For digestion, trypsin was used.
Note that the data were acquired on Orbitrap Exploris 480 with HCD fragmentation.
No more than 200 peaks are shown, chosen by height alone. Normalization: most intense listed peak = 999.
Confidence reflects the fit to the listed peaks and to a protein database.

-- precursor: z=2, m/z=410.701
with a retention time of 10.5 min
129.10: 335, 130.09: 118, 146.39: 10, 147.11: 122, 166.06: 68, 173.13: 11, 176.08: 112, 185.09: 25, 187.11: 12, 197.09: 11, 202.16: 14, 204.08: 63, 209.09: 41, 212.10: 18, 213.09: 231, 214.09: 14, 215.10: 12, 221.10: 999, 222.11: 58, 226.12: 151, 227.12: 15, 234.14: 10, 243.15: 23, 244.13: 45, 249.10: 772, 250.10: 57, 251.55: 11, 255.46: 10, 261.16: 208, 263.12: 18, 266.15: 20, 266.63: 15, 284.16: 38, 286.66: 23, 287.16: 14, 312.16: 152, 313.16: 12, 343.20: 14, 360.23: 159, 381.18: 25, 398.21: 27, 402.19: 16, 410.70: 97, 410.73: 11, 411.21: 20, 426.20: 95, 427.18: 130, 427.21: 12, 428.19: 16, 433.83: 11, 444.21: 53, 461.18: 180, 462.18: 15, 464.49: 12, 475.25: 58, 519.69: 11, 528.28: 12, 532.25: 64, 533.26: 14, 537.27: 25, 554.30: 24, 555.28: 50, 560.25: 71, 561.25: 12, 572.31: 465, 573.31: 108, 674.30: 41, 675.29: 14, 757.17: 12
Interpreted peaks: y_1 (147.11); y_2 (261.16); y_3 (360.23); y_4 (475.25); y_5 (572.31); y_5++ (286.66); b_2 (249.10); b_4 (461.18); b_5 (560.25); b_6 (674.30); y_1-H2O (129.10); y_1-NH3 (130.09); y_2-H2O (243.15); y_2-NH3 (244.13); y_3-NH3 (343.20); y_5-H2O (554.30); y_5-NH3 (555.28); a_2 (221.10); a_5 (532.25); precursor-NH3++ (402.19); precursor++ (410.70); internal-PD-CO (185.09); internal-DV-CO (187.11); internal-PD (213.09); internal-DV (215.10); internal-PDV (312.16); internal-PDVN (426.20); internal-PD 13C (214.09); a_2 13C (222.11); b_2 13C (250.10); y_5++ 13C (287.16); internal-PDV 13C (313.16); precursor++ 13C (411.21); b_4 13C (462.18); b_5 13C (561.25); y_5 13C (573.31)
Top hit: [-18.0106]-EHPDVNK, medium, 70%
Observed mass: 819.387 Da